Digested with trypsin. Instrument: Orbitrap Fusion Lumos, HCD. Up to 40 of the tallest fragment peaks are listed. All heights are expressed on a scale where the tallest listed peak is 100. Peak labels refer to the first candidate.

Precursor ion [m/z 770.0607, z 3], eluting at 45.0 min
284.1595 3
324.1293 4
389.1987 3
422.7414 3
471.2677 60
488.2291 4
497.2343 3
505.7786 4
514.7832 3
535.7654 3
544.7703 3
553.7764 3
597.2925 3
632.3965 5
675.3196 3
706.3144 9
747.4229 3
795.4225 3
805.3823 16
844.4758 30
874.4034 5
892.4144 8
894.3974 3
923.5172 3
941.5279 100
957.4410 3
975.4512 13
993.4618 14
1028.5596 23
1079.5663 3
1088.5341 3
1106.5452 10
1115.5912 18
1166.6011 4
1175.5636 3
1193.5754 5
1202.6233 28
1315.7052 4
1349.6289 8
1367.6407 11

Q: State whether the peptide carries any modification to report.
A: No, nothing to report.

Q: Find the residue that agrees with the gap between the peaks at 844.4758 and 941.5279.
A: Taking the difference yields 97.0521, in agreement with proline (P), residue mass 97.0528.

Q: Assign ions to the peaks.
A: y6+ (632.3965) | y7+ +D (747.4229) | y8+ +P (844.4758) | y8++ (422.7414) | y9+ +P (941.5279) | y9++ (471.2677) | y10+ +S (1028.5596) | y10++ (514.7832) | y11+ +S (1115.5912) | y12+ +S (1202.6233) | y13+ +L (1315.7052) | b3+ +GEH (324.1293) | b7+ (706.3144) | b8+ +V (805.3823) | b9+ +S (892.4144) | b10+ +T (993.4618) | b10++ (497.2343) | b11+ +L (1106.5452) | b11++ (553.7764) | b12+ +S (1193.5754) | b12++ (597.2925) | b14+ +SS (1367.6407) | b18++ (874.4034) | y9-H2O+ (923.5172) | y10-H2O++ (505.7786) | b10-H2O+ (975.4512) | b10-H2O++ (488.2291) | b11-H2O+ (1088.5341) | b11-H2O++ (544.7703) | b12-H2O+ (1175.5636) | b14-H2O+ (1349.6289) | b14-H2O++ (675.3196)

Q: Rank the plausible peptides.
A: GEHPGDLVSTLSSSPPDATLSLK, very high, 99%

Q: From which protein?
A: MDIS1-interacting receptor like kinase 2 (MIK2, Q8VZG8), residues 976 to 998 (not unique: other genes encoding it, 4).

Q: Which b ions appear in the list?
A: b3, b7, b8, b9, b10, b11, b12, b14 and b18.

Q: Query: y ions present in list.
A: y6, y7, y8, y9, y10, y11, y12 and y13.

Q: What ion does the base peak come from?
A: The peak at m/z 941.5279 is y9+: the last 9 residues (PPDATLSLK), charge 1+.